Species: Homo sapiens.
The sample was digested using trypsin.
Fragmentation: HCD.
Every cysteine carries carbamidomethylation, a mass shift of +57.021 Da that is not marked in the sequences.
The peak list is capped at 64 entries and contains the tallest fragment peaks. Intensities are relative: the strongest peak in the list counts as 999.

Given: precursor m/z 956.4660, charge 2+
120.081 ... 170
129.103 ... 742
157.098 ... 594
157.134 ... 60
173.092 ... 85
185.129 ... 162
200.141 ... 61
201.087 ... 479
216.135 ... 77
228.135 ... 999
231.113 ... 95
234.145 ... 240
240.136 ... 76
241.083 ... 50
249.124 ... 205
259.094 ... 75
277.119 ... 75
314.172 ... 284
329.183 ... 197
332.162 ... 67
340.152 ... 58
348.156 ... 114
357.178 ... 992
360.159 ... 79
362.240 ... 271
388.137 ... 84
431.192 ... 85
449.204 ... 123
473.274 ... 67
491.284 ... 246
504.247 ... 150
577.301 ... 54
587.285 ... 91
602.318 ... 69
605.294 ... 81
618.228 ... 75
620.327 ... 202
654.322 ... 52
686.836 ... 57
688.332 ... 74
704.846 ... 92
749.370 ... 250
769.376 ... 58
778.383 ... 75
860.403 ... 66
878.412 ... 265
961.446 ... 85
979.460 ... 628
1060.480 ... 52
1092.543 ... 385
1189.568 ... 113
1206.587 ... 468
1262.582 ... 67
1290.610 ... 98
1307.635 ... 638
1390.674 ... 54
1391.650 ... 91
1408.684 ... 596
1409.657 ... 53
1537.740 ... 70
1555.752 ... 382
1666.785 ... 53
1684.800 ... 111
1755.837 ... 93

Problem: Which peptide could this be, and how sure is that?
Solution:
1. (+43.01)-IAEFTTNLTEEEEKSK [confident]

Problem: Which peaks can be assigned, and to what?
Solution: b2 228.135; b3 357.178; a1 129.103; y11 1307.635; y8 979.460; y12 1408.684; b1 157.098; int. AE 201.087; y10 1206.587; y9 1092.543; y13 1555.752; y3 362.240; y7 878.412; y6 749.370; y4 491.284; y2 234.145; int. FT 249.124; y5 620.327; a3 329.183; F immonium 120.081; b4 504.247; int. AEFT 449.204; int. AEF 348.156; y10-NH3 1189.568; y14 1684.800; y11-NH3 1290.610; int. FT-H2O 231.113; y15 1755.837; y12++ 704.846; b5-H2O 587.285; y12-NH3 1391.650; int. AE-CO 173.092; y8-H2O 961.446; int. EEE 388.137; b5 605.294; y2-H2O 216.135; int. EE 259.094; int. EF 277.119; y13++ 778.383; b6-H2O 688.332; y13-H2O 1537.740; y5-H2O 602.318; y4-H2O 473.274; y7-H2O 860.403; a2 200.141; y13-H2O++ 769.376; y12-H2O 1390.674; a5 577.301; y14-H2O 1666.785; y11++ 654.322; int. EE-H2O 241.083

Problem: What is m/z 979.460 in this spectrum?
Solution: The signal at m/z 979.460 corresponds to y8, namely the last 8 residues (TEEEEKSK), charge 1+.

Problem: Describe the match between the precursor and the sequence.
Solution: Calc. m/z 956.4627, error +3.4 ppm.